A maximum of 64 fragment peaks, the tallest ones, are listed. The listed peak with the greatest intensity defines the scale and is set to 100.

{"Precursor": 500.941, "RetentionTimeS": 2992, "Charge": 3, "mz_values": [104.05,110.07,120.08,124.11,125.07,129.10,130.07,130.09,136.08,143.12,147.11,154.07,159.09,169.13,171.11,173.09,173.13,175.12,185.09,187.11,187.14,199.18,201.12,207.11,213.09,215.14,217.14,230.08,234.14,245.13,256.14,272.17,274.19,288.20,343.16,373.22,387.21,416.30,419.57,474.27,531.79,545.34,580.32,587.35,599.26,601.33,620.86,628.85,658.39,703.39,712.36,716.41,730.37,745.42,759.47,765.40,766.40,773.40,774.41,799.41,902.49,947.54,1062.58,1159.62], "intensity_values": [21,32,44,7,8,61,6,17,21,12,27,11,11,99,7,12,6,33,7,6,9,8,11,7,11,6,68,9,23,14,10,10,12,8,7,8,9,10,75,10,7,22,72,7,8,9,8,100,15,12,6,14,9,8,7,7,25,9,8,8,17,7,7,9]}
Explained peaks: 175.12 is y1 +R; 288.20 is y2 +L; 416.30 is y3 +K; 545.34 is y4 +E; 759.47 is y6 +TI; 947.54 is y8 +ST; 474.27 is y8 2+; 1062.58 is y9 +D; 531.79 is y9 2+; 1159.62 is y10 +P; 580.32 is y10 2+; 387.21 is y10 3+; 628.85 is y11 2+ +P; 419.57 is y11 3+; 245.13 is b2 +LM; 217.14 is a2; 599.26 is internal-PPDSTT; 104.05 is imm M
Candidate peptides:
- LMPPDSTTIEKLR (prob. 99%)
Modified residues: none
Molecular formula: C65H113N17O21S
Calculated monoisotopic mass: 1499.8018 Da
Matched intensity: 41%
Backbone bonds with an ion: 9 of 12
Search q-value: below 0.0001
From protein: Ubiquitin carboxyl-terminal hydrolase 9X (USP9X, Q93008)
Position in protein: 1046-1058
Another precursor seems to contribute: ARFGLSAAEDITPR/3 at m/z 501.94, with 272.17 is y2; 373.22 is y3; 601.33 is y5; 703.39 is b7; 730.37 is y6

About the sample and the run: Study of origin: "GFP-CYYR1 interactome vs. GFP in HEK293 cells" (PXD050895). Taxon: Homo sapiens. The sample: strain: HEK293; material: cell lysate; extract: GFP-Trap affinity pull-down. Digestion protease: trypsin. Fragmentation was carried out by HCD, with Q Exactive HF-X as the instrument.